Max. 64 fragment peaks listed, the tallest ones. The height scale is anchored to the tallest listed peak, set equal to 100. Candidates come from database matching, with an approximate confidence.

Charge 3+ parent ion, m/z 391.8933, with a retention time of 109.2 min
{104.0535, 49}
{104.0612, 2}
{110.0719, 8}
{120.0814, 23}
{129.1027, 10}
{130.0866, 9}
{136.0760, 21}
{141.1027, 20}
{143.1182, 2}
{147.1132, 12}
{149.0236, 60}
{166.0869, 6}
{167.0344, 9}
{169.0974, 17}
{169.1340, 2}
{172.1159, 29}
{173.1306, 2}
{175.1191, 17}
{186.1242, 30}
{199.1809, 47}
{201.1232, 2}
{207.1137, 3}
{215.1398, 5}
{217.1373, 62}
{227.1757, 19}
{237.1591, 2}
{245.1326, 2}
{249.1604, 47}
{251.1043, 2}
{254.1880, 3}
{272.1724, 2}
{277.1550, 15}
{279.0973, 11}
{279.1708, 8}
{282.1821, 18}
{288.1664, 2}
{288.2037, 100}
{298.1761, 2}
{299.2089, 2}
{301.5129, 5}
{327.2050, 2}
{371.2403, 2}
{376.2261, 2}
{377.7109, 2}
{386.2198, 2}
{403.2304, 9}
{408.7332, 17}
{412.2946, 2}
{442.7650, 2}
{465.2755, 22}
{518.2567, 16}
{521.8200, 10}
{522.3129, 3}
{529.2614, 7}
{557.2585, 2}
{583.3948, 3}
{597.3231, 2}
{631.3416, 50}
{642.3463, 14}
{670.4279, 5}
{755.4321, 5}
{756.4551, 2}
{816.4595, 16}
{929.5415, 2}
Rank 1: MILK(+57.02)IDDIR [fairly confident]
Calculated monoisotopic mass: 1172.6587 Da | Cleavages seen: 8 of 8 | Residues the ladder does not order: none
Peaks accounted for:
{104.0535, 49} immonium M
{104.0612, 2} ?
{110.0719, 8} ?
{120.0814, 23} ?
{129.1027, 10} ?
{130.0866, 9} ?
{136.0760, 21} ?
{141.1027, 20} ?
{143.1182, 2} ?
{147.1132, 12} ?
{149.0236, 60} ?
{166.0869, 6} ?
{167.0344, 9} ?
{169.0974, 17} ?
{169.1340, 2} ?
{172.1159, 29} ?
{173.1306, 2} ?
{175.1191, 17} y1+
{186.1242, 30} ?
{199.1809, 47} internal-IL-CO
{201.1232, 2} ?
{207.1137, 3} ?
{215.1398, 5} ?
{217.1373, 62} a2+
{227.1757, 19} internal-IL
{237.1591, 2} ?
{245.1326, 2} b2+
{249.1604, 47} ?
{251.1043, 2} ?
{254.1880, 3} ?
{272.1724, 2} b4++
{277.1550, 15} ?
{279.0973, 11} ?
{279.1708, 8} ?
{282.1821, 18} ?
{288.1664, 2} ?
{288.2037, 100} y2+
{298.1761, 2} ?
{299.2089, 2} internal-LK(+57.02)
{301.5129, 5} ?
{327.2050, 2} ?
{371.2403, 2} ?
{376.2261, 2} ?
{377.7109, 2} b6-NH3++
{386.2198, 2} ?
{403.2304, 9} y3+
{408.7332, 17} y6++
{412.2946, 2} internal-ILK(+57.02)
{442.7650, 2} ?
{465.2755, 22} y7++
{518.2567, 16} y4+
{521.8200, 10} y8++
{522.3129, 3} ?
{529.2614, 7} internal-K(+57.02)IDD
{557.2585, 2} ?
{583.3948, 3} ?
{597.3231, 2} ?
{631.3416, 50} y5+
{642.3463, 14} ?
{670.4279, 5} ?
{755.4321, 5} ?
{756.4551, 2} ?
{816.4595, 16} y6+
{929.5415, 2} y7+

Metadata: The sample: organism: Gallus gallus; fraction: high-pH fraction 7. Protease used: trypsin. The fragmentation method was HCD, and the measurements were made on Q Exactive.